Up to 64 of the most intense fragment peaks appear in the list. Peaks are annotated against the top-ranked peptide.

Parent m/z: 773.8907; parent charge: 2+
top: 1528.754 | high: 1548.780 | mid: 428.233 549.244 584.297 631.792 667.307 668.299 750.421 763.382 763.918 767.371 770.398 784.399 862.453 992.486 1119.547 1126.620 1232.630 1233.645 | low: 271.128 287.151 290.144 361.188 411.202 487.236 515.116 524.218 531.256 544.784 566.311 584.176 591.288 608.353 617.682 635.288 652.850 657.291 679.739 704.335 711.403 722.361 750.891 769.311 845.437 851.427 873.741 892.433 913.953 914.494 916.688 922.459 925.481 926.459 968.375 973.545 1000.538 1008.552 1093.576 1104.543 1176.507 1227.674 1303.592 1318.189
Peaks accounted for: y2 290.144 | y3 361.188 | y5 549.244 | y6 763.382 | y7 862.453 | y9 1119.547 | y10 1232.630 | b3 428.233 | b6 784.399 | y8-H2O++ 487.236 | b3-NH3 411.202 | b5-H2O 667.307 | b5-NH3 668.299 | b6-NH3 767.371 | a2 287.151
Candidate: QWLQEVK(hib)GMADR, probability 0.90
PTMs: hydroxyisobutyrylation on K7
Chemical formula: C67H107N19O21S
Theoretical neutral mass: 1545.7610 Da
Intensity explained: 27%
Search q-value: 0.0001
From protein: Aspartate aminotransferase, mitochondrial (Got2, P05202)
Protein positions: 339-350
Protein's organism: Mus musculus

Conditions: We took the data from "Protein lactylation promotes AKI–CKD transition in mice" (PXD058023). Sample: Mus musculus. Sample details: material: kidney. The proteins were cleaved with trypsin. Spectra from timsTOF Pro. Fragment peaks have been charge-reduced to 1+ wherever their charge could be determined.